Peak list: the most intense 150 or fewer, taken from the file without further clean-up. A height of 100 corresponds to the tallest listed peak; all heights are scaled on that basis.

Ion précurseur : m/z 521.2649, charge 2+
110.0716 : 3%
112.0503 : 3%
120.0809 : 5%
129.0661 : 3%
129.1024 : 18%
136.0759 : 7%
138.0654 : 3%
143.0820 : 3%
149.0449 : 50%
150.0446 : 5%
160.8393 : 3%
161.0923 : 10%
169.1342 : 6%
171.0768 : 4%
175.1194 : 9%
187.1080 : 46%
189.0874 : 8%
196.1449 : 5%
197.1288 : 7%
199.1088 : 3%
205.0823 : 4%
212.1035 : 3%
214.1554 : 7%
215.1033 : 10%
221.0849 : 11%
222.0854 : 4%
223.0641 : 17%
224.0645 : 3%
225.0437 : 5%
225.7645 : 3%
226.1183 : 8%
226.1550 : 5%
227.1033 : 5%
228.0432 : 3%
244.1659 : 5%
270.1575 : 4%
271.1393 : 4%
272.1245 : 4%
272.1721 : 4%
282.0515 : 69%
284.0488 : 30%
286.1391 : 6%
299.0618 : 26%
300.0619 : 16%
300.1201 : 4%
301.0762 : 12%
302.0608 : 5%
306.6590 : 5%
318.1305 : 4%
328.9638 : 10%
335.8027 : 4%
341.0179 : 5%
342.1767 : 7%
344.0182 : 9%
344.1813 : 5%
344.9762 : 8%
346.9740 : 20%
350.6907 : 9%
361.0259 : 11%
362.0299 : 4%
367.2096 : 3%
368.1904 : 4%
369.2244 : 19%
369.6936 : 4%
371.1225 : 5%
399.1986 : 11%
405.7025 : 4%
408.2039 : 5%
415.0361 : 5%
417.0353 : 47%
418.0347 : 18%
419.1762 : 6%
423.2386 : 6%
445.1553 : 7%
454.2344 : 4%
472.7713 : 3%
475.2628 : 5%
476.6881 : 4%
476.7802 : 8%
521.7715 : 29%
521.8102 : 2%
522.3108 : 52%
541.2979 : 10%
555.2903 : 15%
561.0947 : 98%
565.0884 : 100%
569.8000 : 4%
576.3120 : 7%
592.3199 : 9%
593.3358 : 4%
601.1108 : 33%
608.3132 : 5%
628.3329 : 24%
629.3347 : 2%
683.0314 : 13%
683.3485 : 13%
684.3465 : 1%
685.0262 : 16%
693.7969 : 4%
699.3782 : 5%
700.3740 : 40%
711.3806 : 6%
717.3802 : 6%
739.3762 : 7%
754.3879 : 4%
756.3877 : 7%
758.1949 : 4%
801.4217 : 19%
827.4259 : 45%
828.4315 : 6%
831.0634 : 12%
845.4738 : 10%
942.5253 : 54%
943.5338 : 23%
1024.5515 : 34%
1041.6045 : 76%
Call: DVAQSPEAPK (fairly high, 90%)
Calculated mass: 1040.5138 Da
Precursor mass error: +1.4 ppm
From protein: Ribosome-binding protein 1 (RRBP1, Q9P2E9)
Protein positions: 611-620
Species: Homo sapiens
Measured neutral mass: 1040.515 Da
Residues whose order the peaks leave open: D1-V2, P6-A8, P9-K10
Annotated peaks: 129.1024 y1-H2O, 187.1080 a2, 215.1033 b2, 226.1550 y2-H2O, 244.1659 y2, 286.1391 b3, 369.6936 y7-H2O^2, 405.7025 y8-NH3^2, 541.2979 y5, 628.3329 y6, 629.3347 y6 13C, 756.3877 y7, 827.4259 y8, 828.4315 y8 13C

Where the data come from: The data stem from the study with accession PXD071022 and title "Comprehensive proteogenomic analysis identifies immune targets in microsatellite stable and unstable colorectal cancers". Species sampled: Homo sapiens. Measurement was carried out with no protease digestion. Source instrument: Orbitrap Ascend.